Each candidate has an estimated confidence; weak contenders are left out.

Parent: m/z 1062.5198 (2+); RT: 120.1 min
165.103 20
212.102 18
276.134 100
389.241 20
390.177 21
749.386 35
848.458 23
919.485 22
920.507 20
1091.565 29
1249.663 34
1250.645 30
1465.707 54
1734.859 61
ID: FQNPATSESATAAVC[Carbamidomethyl]SLLEK - 90%
Modified residues: carbamidomethylation on C15 | Formula: C90H146N24O33S | Calculated mass: 2123.0205 Da | Share of listed intensity explained: 86% | Cleavages seen: 9 of 19 | Protein: Exportin-T (xpo-3, W6RQY2) | Position in protein: 236-255
Marked peaks:
  212.102 int. NP
  276.134 b2
  389.241 y3
  390.177 b3
  749.386 y6
  848.458 y7
  919.485 y8
  1091.565 y10
  1249.663 y12
  1465.707 y14
  1734.859 y17

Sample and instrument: The sample under study is from Caenorhabditis elegans. Sample conditions: material: whole animals, neuronal proteins labelled by TurboID; genotype: pan-neuronal pkc-1(A160E) gain of function; pan-neuronal TurboID; time: young adult; extract: streptavidin-enriched proteins, total peptides. The protease used was trypsin. These are HCD spectra acquired on Q Exactive HF.